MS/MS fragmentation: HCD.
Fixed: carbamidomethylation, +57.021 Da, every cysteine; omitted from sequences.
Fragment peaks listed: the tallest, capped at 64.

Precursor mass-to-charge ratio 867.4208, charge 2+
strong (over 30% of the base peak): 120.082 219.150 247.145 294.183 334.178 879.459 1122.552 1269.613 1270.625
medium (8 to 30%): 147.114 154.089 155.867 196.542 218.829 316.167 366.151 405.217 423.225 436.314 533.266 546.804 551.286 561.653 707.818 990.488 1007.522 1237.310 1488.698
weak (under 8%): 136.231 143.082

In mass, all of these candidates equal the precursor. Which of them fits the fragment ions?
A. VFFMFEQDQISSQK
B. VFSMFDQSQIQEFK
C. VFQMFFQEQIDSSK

The answer is B, VFSMFDQSQIQEFK.

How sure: very strong, 99%
Assignments: 120.082 (F immonium); 147.114 (y1); 219.150 (a2); 247.145 (b2); 294.183 (y2); 316.167 (b3-H2O); 334.178 (b3); 366.151 (internal-FSM); 405.217 (y3-H2O); 423.225 (y3); 551.286 (y4); 879.459 (y7); 990.488 (y8-NH3); 1007.522 (y8); 1122.552 (y9); 1269.613 (y10); 1270.625 (y10 isotope)